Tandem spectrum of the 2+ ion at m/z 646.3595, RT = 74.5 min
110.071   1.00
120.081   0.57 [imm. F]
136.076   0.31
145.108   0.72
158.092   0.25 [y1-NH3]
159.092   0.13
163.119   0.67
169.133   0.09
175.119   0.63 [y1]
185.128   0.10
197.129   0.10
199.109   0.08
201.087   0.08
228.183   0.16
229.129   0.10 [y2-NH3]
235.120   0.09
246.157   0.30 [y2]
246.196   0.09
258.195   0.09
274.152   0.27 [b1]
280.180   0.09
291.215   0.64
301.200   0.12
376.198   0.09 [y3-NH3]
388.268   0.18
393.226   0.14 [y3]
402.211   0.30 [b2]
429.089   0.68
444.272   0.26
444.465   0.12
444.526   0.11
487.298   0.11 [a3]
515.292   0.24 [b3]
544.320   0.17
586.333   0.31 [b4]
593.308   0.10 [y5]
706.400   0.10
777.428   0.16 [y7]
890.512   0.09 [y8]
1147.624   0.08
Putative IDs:
1. (+144.10)-EQLAIAEFAR, 0.99
Modified residues: an iTRAQ 4-plex tag on the N-terminus
Precursor mass error: -0.7 ppm
Matched intensity: 37%
Backbone bonds with an ion: 8 of 9
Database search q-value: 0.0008
Protein's organism: Homo sapiens
Observed mass: 1290.704 Da

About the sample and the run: The sample is from Homo sapiens. Proteolytic enzyme: trypsin. MS instrument: LTQ Orbitrap Velos.